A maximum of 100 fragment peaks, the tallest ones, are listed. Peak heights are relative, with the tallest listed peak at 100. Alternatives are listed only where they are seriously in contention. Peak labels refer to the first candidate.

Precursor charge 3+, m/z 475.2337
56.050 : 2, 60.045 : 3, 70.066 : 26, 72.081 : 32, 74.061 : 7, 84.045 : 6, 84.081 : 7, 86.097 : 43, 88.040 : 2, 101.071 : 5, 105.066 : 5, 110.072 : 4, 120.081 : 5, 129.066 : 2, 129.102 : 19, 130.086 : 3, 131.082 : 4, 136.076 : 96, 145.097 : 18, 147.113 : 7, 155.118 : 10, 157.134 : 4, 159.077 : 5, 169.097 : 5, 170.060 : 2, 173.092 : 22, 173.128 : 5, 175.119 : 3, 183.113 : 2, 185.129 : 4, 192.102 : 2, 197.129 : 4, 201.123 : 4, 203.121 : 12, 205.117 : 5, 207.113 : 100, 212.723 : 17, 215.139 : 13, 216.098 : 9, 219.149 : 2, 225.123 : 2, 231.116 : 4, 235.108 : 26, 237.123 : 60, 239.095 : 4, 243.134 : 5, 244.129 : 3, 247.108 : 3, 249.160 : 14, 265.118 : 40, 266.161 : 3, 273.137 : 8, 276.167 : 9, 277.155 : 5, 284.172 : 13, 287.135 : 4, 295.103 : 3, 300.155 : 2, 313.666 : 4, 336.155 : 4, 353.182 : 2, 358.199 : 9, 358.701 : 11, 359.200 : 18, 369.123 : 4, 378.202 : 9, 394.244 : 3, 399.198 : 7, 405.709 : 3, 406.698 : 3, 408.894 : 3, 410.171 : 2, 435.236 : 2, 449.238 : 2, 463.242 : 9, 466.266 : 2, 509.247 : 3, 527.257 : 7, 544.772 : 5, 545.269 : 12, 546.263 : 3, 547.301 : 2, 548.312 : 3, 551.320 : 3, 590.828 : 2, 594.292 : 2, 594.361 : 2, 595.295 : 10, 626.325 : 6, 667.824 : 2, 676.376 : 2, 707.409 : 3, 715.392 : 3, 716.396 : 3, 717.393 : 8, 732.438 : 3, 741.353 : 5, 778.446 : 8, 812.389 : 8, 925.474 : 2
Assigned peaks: y1 +K 147.113; y1++ 74.061; y2 +H 284.172; y3 +D 399.198; y4 +Q 527.257; y5 +V 626.325; y5++ 313.666; y6 +D 741.353; y7 +A 812.389; y7++ 406.698; y8 +L 925.474; y8++ 463.242; y9++ +Y 544.772; y10++ +T 595.295; b2 +AY 235.108; b3 +T 336.155; y1-H2O 129.102; y1-NH3 130.086; y2-H2O 266.161; y4-H2O 509.247; y11-H2O++ 667.824; b5-H2O 594.292; a2 207.113; internal-LA-CO 157.134; internal-LA 185.129; internal-YT-CO 237.123; internal-YT-H2O 247.108; internal-YL-CO 249.160; internal-YT 265.118; internal-YL 277.155; internal-LAD 300.155; internal-TYL 378.202; internal-TYLA 449.238; imm(V) 72.081; imm(Q-NH3) 84.045; imm(K-NH3) 84.081; imm(L/I) 86.097; imm(D) 88.040; imm(Q) 101.071; imm(H) 110.072; imm(Y) 136.076
Shortlist:
1) AYTYLADVQDHK: 99%
Elemental formula: C64H94N16O21; Calculated mass: 1422.6779 Da; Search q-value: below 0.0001; Protein match: Large subunit ribosomal protein L22 (CNAG_06447, J9VZ02); Species: Cryptococcus neoformans; Precursor neutral mass: 1422.679 Da
Likely interfering peptide: TAAGVSAFVK (2+), giving b2 173.092; b3 244.129; y5 551.320; y7 707.409; y8 778.446

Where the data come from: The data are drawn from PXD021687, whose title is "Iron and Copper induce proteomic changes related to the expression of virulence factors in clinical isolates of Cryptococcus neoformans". Material from Cryptococcus neoformans VNI was analysed. Conditions of this sample: strain: clinical isolate 2807 (VNI); material: cytoplasmic protein extract of yeast cells; medium: minimal medium. Digest: trypsin. What were the spectra measured on? Q Exactive HF.